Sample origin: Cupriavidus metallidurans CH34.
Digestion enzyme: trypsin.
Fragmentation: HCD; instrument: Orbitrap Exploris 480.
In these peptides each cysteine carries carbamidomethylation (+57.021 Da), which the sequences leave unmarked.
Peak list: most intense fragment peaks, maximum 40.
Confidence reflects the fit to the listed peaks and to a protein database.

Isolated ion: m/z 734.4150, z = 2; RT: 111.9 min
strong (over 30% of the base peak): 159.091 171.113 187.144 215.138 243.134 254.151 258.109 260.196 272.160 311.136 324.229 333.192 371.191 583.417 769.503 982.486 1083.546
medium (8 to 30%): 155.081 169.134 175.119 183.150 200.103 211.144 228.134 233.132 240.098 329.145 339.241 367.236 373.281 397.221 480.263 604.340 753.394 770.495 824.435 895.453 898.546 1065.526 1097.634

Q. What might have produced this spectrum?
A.
* LEQAQEWPLLIK: confident, 99%

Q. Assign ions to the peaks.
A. 583.417 -> y5; 215.138 -> a2; 769.503 -> y6; 324.229 -> int(PLL); 260.196 -> y2; 243.134 -> b2; 159.091 -> immonium W; 311.136 -> int(EQA-H2O); 371.191 -> b3; 1097.634 -> y9; 373.281 -> y3; 604.340 -> y10-H2O(2+); 329.145 -> int(EQA); 898.546 -> y7; 397.221 -> int(WPL)
Looks chimeric with: GITITSAATTAFWK/2 at m/z 734.40, with 171.113 -> b2; 272.160 -> b3; 333.192 -> y2; 480.263 -> y3; 753.394 -> y6; 824.435 -> y7; 1083.546 -> y10